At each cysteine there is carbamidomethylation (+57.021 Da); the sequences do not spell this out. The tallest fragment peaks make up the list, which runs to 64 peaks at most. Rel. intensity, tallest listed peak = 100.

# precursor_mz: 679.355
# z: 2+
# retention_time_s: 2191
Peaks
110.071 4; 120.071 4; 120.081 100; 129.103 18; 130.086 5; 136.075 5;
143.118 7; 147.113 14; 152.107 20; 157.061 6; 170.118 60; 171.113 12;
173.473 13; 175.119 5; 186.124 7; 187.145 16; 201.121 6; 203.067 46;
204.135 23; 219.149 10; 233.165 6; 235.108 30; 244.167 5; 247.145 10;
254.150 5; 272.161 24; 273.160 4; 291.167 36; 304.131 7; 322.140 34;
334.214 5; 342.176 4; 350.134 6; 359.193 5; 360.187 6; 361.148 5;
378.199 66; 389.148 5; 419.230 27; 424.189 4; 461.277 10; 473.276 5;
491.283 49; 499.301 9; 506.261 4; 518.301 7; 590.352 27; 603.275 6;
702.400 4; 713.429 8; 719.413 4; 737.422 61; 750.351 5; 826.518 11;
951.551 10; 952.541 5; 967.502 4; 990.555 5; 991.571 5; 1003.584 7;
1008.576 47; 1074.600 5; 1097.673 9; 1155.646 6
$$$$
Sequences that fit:
1. SDFGK[hydroxyisobutyryl]FVLSSGK (probable)
Modifications: hydroxyisobutyrylation on K5; Formula: C62H96N14O20; Intensity explained: 69%; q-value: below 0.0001; Taxon: Mus musculus; Order not shown by the fragments: S1-D2
Ion assignments: immonium F = 120.081, y1-18 = 129.103, y1-17 = 130.086, y1 = 147.113, y2-18 = 186.124, b2 = 203.067, y2 = 204.135, FV-28 internal = 219.149, GK[hydroxyisobutyryl]-28 internal = 244.167, FV internal = 247.145, GK[hydroxyisobutyryl] internal = 272.161, y3 = 291.167, a3 = 322.140, b3 = 350.134, y4-18 = 360.187, y4 = 378.199, b4-18 = 389.148, FGK[hydroxyisobutyryl] internal = 419.230, K[hydroxyisobutyryl]FV internal = 461.277, y5-18 = 473.276, y5 = 491.283, GK[hydroxyisobutyryl]FV internal = 518.301, y6 = 590.352, b5-18 = 603.275, y7-18 = 719.413, y7 = 737.422, b6-18 = 750.351, y8 = 951.551, y9-18 = 990.555, y9 = 1008.576, y10 = 1155.646

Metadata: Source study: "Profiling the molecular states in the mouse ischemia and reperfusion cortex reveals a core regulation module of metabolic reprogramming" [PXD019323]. The sample originates from Mus musculus. Proteins were subjected to digestion with trypsin. The peptide ions were fragmented by HCD; the mass spectrometer was Q Exactive Plus.